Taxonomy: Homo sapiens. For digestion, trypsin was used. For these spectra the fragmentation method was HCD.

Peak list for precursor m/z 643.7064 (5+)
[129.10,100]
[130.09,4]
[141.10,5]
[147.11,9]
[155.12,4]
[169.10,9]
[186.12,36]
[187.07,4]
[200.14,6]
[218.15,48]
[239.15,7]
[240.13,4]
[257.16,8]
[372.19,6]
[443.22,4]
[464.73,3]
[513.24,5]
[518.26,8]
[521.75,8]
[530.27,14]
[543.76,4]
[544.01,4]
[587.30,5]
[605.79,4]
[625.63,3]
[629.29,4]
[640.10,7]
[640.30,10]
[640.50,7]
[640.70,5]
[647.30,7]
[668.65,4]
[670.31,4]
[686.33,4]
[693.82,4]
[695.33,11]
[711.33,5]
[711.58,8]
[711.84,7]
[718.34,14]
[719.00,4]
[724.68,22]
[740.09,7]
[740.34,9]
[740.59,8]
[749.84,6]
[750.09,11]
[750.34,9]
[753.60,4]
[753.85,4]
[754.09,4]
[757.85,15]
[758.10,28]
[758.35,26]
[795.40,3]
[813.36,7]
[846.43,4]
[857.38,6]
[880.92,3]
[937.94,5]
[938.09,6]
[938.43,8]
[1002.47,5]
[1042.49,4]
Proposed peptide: GKADAGKEGNNPAENGDAKTDQAQKAEGAGDAK via the M+1 peak (90%)
Calculated monoisotopic mass: 3212.4930 Da; Intensity explained: 68%; Protein: Non-histone chromosomal protein HMG-17 (HMGN2, P05204); Residues: 58-90; Species: Homo sapiens
Annotated peaks: 147.11 -> y(1), 218.15 -> y(2), 518.26 -> y(6), 647.30 -> y(7), 718.34 -> y(8), 846.43 -> y(9), 587.30 -> y(12) 2+, 695.33 -> y(14) 2+, 530.27 -> y(16) 3+, 880.92 -> y(18) 2+, 937.94 -> y(19) 2+, 625.63 -> y(19) 3+, 1002.47 -> y(20) 2+, 668.65 -> y(20) 3+, 724.68 -> y(22) 3+, 186.12 -> b(2), 257.16 -> b(3), 372.19 -> b(4), 443.22 -> b(5), 464.73 -> b(10) 2+, 1042.49 -> b(11), 521.75 -> b(11) 2+, 605.79 -> b(13) 2+, 670.31 -> b(14) 2+, 813.36 -> b(17) 2+, 129.10 -> y(1)-H2O, 130.09 -> y(1)-NH3, 200.14 -> y(2)-H2O, 629.29 -> y(7)-H2O, 686.33 -> y(14)-H2O 2+, 169.10 -> b(2)-NH3, 239.15 -> b(3)-H2O, 240.13 -> b(3)-NH3, 513.24 -> b(11)-NH3 2+, 640.10 -> prec-NH3 5+, 187.07 -> internal-AD, 640.30 -> prec-NH3 5+ iso1, 640.50 -> prec-NH3 5+ iso2, 640.70 -> prec-NH3 5+ iso3